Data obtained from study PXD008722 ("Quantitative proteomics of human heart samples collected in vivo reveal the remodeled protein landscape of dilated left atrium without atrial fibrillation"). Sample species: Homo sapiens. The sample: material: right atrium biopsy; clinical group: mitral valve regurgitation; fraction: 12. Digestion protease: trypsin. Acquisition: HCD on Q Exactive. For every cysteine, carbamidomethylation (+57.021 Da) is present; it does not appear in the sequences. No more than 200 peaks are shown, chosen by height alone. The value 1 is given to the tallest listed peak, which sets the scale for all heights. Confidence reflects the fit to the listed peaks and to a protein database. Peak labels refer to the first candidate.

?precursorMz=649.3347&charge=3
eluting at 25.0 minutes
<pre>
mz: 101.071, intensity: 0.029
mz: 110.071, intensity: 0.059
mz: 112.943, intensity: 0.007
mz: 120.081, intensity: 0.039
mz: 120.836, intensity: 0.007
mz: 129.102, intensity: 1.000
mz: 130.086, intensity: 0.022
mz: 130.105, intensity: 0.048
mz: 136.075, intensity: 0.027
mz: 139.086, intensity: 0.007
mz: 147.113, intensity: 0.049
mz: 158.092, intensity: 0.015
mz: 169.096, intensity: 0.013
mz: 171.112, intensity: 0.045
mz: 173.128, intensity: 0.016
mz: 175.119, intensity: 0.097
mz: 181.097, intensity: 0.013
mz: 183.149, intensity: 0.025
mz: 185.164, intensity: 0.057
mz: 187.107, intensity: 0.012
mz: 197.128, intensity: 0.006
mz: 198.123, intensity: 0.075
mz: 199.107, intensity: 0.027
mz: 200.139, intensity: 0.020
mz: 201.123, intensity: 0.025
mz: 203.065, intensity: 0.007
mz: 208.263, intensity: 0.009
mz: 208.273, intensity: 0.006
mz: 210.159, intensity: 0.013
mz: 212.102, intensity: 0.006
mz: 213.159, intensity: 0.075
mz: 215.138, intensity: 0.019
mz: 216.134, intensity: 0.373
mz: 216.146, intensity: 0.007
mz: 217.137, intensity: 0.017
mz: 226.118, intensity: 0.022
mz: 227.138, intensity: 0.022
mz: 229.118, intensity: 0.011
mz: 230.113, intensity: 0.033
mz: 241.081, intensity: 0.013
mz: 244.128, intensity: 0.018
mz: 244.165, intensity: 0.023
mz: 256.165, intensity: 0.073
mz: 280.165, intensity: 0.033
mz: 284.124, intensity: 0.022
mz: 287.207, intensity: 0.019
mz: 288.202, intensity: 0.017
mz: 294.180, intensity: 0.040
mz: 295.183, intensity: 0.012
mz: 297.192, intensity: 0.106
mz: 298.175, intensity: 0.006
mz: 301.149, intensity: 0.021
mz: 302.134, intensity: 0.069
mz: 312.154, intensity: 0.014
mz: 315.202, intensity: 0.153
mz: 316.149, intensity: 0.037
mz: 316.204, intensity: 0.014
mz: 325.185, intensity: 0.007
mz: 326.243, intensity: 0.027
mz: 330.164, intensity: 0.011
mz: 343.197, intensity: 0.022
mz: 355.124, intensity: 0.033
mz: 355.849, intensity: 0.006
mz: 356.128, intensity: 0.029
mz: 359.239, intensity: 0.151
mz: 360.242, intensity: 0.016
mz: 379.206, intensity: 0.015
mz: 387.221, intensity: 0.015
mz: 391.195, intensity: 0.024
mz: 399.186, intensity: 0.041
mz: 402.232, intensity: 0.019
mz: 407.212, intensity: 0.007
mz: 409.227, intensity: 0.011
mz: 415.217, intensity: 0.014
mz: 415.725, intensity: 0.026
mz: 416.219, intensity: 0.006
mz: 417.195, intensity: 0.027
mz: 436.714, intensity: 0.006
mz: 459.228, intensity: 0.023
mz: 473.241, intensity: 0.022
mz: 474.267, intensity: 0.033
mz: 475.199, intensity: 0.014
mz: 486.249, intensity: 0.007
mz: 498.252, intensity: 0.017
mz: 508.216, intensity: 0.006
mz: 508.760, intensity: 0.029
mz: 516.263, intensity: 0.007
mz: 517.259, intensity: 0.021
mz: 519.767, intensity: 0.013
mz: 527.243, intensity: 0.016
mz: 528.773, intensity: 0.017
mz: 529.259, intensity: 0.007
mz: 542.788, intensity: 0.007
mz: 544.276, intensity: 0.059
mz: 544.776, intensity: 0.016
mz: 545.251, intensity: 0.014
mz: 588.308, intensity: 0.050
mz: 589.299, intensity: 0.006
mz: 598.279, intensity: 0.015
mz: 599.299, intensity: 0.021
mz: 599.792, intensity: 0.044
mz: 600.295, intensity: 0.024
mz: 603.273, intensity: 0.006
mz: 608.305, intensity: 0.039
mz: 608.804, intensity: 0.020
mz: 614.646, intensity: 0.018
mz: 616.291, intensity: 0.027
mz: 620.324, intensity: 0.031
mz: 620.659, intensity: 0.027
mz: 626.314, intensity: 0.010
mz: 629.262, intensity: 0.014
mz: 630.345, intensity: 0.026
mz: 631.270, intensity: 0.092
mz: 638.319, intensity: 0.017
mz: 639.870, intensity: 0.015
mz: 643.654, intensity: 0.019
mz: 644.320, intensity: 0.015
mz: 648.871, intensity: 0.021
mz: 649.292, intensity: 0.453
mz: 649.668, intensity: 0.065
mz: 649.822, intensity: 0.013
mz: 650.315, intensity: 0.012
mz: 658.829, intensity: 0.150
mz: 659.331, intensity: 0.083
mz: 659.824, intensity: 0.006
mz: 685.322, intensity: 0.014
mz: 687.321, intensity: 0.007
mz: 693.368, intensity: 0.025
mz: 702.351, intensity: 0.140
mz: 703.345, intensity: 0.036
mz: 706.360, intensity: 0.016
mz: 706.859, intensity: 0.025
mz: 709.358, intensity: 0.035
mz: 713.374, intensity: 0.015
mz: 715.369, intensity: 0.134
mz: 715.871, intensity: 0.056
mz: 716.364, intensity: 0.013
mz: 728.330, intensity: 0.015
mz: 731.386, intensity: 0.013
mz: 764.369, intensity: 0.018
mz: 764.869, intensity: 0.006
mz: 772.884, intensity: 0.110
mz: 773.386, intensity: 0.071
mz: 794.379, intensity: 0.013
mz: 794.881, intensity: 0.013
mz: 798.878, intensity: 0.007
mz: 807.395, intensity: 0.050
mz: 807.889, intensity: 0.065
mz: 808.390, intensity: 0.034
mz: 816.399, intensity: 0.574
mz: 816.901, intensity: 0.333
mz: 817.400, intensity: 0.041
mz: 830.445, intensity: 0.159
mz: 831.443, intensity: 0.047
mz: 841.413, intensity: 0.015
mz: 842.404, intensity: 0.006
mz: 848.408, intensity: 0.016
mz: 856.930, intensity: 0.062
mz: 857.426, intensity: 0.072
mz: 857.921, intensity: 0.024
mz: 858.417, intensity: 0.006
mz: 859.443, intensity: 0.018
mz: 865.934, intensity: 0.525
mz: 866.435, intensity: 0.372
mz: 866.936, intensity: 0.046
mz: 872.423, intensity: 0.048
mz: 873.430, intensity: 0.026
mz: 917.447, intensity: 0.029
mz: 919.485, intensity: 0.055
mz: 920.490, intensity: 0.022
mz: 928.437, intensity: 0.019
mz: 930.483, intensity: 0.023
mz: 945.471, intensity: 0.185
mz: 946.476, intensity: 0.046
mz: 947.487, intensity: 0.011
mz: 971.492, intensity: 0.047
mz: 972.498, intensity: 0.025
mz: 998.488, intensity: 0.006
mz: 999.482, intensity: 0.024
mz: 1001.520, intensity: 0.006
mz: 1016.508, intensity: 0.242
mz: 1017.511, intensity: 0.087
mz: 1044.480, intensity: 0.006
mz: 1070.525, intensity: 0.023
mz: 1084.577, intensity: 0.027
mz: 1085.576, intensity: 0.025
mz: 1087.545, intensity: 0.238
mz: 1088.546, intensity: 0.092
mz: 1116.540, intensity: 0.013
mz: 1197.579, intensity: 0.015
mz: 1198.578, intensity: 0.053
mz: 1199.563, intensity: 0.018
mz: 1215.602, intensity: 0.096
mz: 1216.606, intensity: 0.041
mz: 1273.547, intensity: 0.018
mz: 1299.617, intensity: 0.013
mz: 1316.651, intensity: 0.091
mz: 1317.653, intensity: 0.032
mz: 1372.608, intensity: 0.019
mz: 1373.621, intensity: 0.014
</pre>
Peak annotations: 101.07 -> imm Q, 158.09 -> y1-NH3, 169.10 -> int. VS-H2O, 175.12 -> y1, 187.11 -> int. VS, 197.13 -> int. LT-H2O, 198.12 -> b2-H2O, 199.11 -> b2-NH3, 201.12 -> int. DL-CO, 203.07 -> int. SD, 212.10 -> int. TQ-H2O, 215.14 -> int. LT, 216.13 -> b2, 217.14 -> b2 13C, 229.12 -> int. DL, 230.11 -> int. TQ, 244.13 -> int. N[+0.9840]K, 284.12 -> int. VSD-H2O, 287.21 -> a3, 288.20 -> y2, 297.19 -> b3-H2O, 298.18 -> b3-NH3, 301.15 -> int. TQA, 302.13 -> int. VSD, 312.15 -> int. DLT-H2O, 315.20 -> b3, 316.15 -> int. SDL, 316.20 -> b3 13C, 325.19 -> int. LTQ-H2O, 330.16 -> int. DLT, 343.20 -> int. LTQ, 359.24 -> y3, 360.24 -> y3 13C, 402.23 -> b4, 407.21 -> y7-NH3++, 415.22 -> int. VSDL, 415.73 -> y7++, 416.22 -> int. VSDL 13C, 417.20 -> int. SDLT, 473.24 -> y8++, 474.27 -> y4, 508.76 -> y9++, 517.26 -> b5, 544.28 -> y10++, 544.78 -> y10++ 13C, 588.31 -> y5, 599.30 -> y11-H2O++, 599.79 -> y11-NH3++, 600.30 -> y11-NH3++ 13C, 608.31 -> y11++, 608.80 -> y11++ 13C, 620.32 -> y17+++, 620.66 -> y17+++ 13C, 630.35 -> b6, 643.65 -> parent-NH3+++, 658.83 -> y12++, 659.33 -> y12++ 13C, 685.32 -> y6-NH3, 702.35 -> y6, 706.36 -> y13-H2O++, 706.86 -> y13-NH3++, 713.37 -> b7-H2O, 715.37 -> y13++, 715.87 -> y13++ 13C, 731.39 -> b7, 764.37 -> y14-NH3++, 764.87 -> y14-NH3++ 13C, 772.88 -> y14++, 773.39 -> y14++ 13C, 794.38 -> b15++, 794.88 -> b15++ 13C, 807.40 -> y15-H2O++, 807.89 -> y15-NH3++, 808.39 -> y15-NH3++ 13C, 816.40 -> y15++, 816.90 -> y15++ 13C, 817.40 -> y15++ 13C2, 830.45 -> y7, 831.44 -> y7 13C, 856.93 -> y16-H2O++, 857.43 -> y16-NH3++, 857.92 -> y16-NH3++ 13C, 858.42 -> y16-NH3++ 13C2, 859.44 -> b8, 865.93 -> y16++, 866.44 -> y16++ 13C, 866.94 -> y16++ 13C2, 928.44 -> y8-NH3, 930.48 -> b9, 945.47 -> y8, 946.48 -> y8 13C, 947.49 -> y8 13C2, 998.49 -> y9-H2O, 999.48 -> y9-NH3, 1001.52 -> b10, 1016.51 -> y9, 1017.51 -> y9 13C, 1070.53 -> y10-NH3, 1087.55 -> y10, 1088.55 -> y10 13C, 1116.54 -> b11, 1198.58 -> y11-NH3, 1215.60 -> y11, 1216.61 -> y11 13C, 1299.62 -> y12-NH3, 1316.65 -> y12, 1317.65 -> y12 13C
Possible identities: {"SKVSDLTQAAN[+0.9840]KNNDALR": 0.99}
Mods: deamidation on N11
Chemical formula: C79H136N26O31
Calculated monoisotopic mass: 1944.9865 Da
Precursor error: -2.2 ppm
Bond coverage: 17 of 17
Protein's organism: Homo sapiens
Precursor neutral mass: 1944.982 Da
Order taken from the database: none